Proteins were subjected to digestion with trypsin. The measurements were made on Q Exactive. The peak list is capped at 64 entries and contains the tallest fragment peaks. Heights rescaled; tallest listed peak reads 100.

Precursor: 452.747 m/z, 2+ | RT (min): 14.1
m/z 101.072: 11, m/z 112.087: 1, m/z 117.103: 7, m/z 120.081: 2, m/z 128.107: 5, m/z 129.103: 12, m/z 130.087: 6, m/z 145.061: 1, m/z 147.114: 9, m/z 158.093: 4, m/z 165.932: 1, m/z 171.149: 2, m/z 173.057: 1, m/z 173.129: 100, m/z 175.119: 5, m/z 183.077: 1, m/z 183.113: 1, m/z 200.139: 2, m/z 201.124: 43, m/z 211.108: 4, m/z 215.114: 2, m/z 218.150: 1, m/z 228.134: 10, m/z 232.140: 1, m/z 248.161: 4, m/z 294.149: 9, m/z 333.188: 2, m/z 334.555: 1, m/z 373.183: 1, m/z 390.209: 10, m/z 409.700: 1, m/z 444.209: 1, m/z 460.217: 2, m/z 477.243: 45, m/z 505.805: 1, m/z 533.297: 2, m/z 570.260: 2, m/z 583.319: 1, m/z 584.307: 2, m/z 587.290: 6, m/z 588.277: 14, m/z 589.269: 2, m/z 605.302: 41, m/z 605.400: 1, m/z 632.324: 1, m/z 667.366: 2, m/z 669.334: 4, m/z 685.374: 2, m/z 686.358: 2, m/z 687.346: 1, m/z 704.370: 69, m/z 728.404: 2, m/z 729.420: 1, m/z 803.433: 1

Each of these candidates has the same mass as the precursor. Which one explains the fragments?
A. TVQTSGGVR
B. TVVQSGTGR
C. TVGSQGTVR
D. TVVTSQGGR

Answer: B

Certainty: 0.99
Fragment assignments: a2 at 173.13 | y7 at 704.37 | y5 at 477.24 | b2 at 201.12 | y6 at 605.30 | y6-NH3 at 588.28 | imm. Q at 101.07 | y4 at 390.21 | int(VQ) at 228.13 | y6-H2O^2 at 294.15 | y6-H2O at 587.29 | y1 at 175.12 | y1-NH3 at 158.09 | int(VQ-CO) at 200.14 | y5-NH3 at 460.22 | y2-NH3 at 215.11 | y7-H2O at 686.36 | y3 at 333.19 | y8 at 803.43 | y2 at 232.14 | imm. R-NH3 at 112.09 | y4-NH3 at 373.18 | int(SG) at 145.06 | y7-NH3 at 687.35 | b2-H2O at 183.11